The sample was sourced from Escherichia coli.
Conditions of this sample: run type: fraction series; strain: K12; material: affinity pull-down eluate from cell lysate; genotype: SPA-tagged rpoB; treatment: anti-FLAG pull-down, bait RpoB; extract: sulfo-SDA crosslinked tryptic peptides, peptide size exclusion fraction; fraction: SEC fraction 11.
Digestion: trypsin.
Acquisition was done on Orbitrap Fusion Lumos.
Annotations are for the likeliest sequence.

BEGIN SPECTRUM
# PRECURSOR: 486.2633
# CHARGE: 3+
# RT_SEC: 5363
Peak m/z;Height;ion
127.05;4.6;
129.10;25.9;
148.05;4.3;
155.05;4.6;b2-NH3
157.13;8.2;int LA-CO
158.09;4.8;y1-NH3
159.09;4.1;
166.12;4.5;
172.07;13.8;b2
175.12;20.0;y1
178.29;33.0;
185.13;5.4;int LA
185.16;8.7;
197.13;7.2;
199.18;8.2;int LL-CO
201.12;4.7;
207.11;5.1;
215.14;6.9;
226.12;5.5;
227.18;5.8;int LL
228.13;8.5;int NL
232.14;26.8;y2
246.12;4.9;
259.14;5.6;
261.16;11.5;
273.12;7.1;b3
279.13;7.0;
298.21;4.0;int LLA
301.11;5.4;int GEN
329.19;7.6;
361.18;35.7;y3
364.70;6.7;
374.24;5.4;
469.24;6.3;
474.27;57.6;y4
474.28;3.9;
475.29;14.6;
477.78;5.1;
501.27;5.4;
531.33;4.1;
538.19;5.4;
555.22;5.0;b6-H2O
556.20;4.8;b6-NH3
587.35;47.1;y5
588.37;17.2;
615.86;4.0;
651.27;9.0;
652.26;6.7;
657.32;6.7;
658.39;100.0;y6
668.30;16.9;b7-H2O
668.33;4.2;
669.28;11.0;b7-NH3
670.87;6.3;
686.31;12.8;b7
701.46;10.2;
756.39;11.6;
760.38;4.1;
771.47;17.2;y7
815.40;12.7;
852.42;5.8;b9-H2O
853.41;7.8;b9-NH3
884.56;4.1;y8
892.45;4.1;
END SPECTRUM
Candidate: GNTGENLLALLEGR
Match confidence: 0.99
PTMs: none
Molecular formula: C61H105N19O22
Calculated monoisotopic mass: 1455.7682 Da
Mass error: -0.1 ppm
Protein: Small ribosomal subunit protein uS4 (rpsD, P0A7W0)
Residues: 84-97
Organism: Escherichia coli